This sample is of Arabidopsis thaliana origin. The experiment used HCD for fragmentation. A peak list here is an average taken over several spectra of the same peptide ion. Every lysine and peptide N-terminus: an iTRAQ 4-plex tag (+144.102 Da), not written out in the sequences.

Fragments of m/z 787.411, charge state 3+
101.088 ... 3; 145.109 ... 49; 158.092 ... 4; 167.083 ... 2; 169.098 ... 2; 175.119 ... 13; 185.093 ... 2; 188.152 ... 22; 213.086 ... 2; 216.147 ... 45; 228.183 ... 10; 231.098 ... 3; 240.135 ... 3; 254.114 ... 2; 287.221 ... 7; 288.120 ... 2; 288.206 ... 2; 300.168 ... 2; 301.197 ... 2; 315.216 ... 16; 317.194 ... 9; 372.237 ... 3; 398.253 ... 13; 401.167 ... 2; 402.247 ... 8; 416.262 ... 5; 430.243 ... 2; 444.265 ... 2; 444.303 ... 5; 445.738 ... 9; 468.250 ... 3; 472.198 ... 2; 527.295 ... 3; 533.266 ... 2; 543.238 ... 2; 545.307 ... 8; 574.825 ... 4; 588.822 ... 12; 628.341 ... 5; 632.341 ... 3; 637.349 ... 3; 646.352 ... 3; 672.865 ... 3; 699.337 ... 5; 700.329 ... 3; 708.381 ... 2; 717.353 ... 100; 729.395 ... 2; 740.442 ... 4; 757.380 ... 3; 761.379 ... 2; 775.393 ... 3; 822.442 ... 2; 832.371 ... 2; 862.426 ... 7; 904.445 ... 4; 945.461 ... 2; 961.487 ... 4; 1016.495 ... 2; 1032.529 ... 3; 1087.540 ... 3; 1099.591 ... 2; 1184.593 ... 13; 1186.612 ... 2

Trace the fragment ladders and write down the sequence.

The precursor ion (m/z 787.411, charge 3+) has a neutral mass of 2359.211 Da.

y series, reading in from the C-terminus, initial value water plus a proton (19.018):
y1 175.119: +156.101 = R
y3 317.194: +142.075 = possibly A + A
y5 533.266: +216.072 = possibly D + T, or E + S (order not shown)
y7 717.353: +184.087 = possibly P + S (order not shown)
y8 832.371: +115.018 = D
y9 945.461: +113.090 = L/I
y10 1016.495: +71.034 = A
y11 1087.540: +71.045 = A
y12 1184.593: +97.053 = P
What is left from the last y ion to MH+: 1175.63 = an unresolved gap

The b ions, taken from the N-terminus, build up from a proton (1.007):
b1 216.147: +215.140 = A with the terminal +144.10
b2 315.216: +99.069 = V
b3 416.262: +101.046 = T
b4 545.307: +129.045 = E
b5 646.352: +101.045 = T
b6 775.393: +129.041 = E
b7 904.445: +129.052 = E

Joining the ladders at b 904.445 and y 1184.593: 272.19 = K(+144.10)

So far the sequence reads AVTETEEKPAALD[184.087][216.072][142.075]R, with masses in place of the unread parts. Read L as L or I.

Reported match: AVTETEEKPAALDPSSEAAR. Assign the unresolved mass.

The gap of 184.087 is PS, calculated 184.085.
The gap of 216.072 is SE, calculated 216.075.
The gap of 142.075 is AA, calculated 142.074.
The whole peptide comes to 2359.211 Da, against 2359.211 measured.

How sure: high, 99%
Labelled peaks: 717.353 -> y7, 145.109 -> whole tag, 216.147 -> b1, 188.152 -> a1, 315.216 -> b2, 1184.593 -> y12, 175.119 -> y1, 398.253 -> b3-H2O, 588.822 -> b8++, 317.194 -> y3, 402.247 -> internal-EK, 545.307 -> b4, 287.221 -> a2, 699.337 -> y7-H2O, 416.262 -> b3, 628.341 -> b5-H2O, 158.092 -> y1-NH3, 904.445 -> b7, 527.295 -> b4-H2O, 775.393 -> b6, 632.341 -> internal-TEEK, 231.098 -> internal-TE, 240.135 -> internal-PAA, 672.865 -> b10++, 700.329 -> y7-NH3, 757.380 -> b6-H2O, 646.352 -> b5, 468.250 -> internal-PAALD, 637.349 -> b9++, 1087.540 -> y11, 822.442 -> b13++, 185.093 -> internal-PS, 832.371 -> y8, 708.381 -> b11++, 300.168 -> y3-NH3, 1016.495 -> y10, 533.266 -> y5, 213.086 -> internal-DP, 169.098 -> internal-PA, 472.198 -> internal-PSSEA, 543.238 -> internal-PSSEAA, 945.461 -> y9, 288.120 -> internal-SEA, 167.083 -> internal-PS-H2O, 401.167 -> internal-PSSE